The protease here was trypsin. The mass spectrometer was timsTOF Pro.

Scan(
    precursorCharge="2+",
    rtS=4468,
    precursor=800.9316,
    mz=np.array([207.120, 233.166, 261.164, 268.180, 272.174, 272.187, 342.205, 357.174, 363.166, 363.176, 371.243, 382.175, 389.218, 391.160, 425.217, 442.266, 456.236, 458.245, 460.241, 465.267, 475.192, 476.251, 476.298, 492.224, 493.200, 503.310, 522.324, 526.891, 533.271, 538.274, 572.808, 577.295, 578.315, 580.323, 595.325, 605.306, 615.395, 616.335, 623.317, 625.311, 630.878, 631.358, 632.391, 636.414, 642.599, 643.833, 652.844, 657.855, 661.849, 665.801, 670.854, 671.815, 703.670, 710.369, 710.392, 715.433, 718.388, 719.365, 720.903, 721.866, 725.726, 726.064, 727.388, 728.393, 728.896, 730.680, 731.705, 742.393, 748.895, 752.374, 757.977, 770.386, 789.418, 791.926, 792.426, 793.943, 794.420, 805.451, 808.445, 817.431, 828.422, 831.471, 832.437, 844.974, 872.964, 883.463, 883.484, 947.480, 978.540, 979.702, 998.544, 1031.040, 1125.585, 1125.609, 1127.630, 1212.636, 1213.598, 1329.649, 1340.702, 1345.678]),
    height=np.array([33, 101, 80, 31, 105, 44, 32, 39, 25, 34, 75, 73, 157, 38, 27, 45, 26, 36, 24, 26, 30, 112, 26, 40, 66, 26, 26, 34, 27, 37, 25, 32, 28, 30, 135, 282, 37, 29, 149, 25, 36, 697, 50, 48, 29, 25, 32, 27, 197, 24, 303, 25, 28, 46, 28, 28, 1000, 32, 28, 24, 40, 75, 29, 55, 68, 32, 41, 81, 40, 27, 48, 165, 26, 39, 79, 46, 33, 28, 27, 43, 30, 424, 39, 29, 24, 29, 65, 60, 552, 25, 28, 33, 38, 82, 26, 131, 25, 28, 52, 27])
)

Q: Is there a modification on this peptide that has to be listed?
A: None.

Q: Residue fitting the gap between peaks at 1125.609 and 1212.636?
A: A difference of 87.027 is observed; it matches serine (S), residue mass 87.032.

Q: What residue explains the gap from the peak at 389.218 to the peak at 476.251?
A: The separation is 87.033, consistent with serine (S) at residue mass 87.032.

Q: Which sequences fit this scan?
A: FLQSFFISPYVPR, 99%

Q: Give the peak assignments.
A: 272.174 -> y(2), 371.243 -> y(3), 631.358 -> y(5), 718.388 -> y(6), 831.471 -> y(7), 978.540 -> y(8), 1125.609 -> y(9), 1212.636 -> y(10), 1340.702 -> y(11), 670.854 -> y(11)++, 727.388 -> y(12)++, 261.164 -> b(2), 389.218 -> b(3), 476.251 -> b(4), 623.317 -> b(5), 770.386 -> b(6), 883.463 -> b(7), 661.849 -> y(11)-H2O++, 458.245 -> b(4)-H2O, 605.306 -> b(5)-H2O, 752.374 -> b(6)-H2O, 1213.598 -> b(10)-NH3, 233.166 -> a(2), 595.325 -> a(5), 742.393 -> a(6), 791.926 -> parent-H2O++, 792.426 -> parent-NH3++, 363.166 -> internal QSF, 382.175 -> internal SFF

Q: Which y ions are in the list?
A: y2, y3, y5, y6, y7, y8, y9, y10, y11 and y12.

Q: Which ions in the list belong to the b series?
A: b2, b3, b4, b5, b6 and b7.

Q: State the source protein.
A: 11-beta-hydroxysteroid dehydrogenase type 2 (HSD11B2, O77667), residues 362 to 374.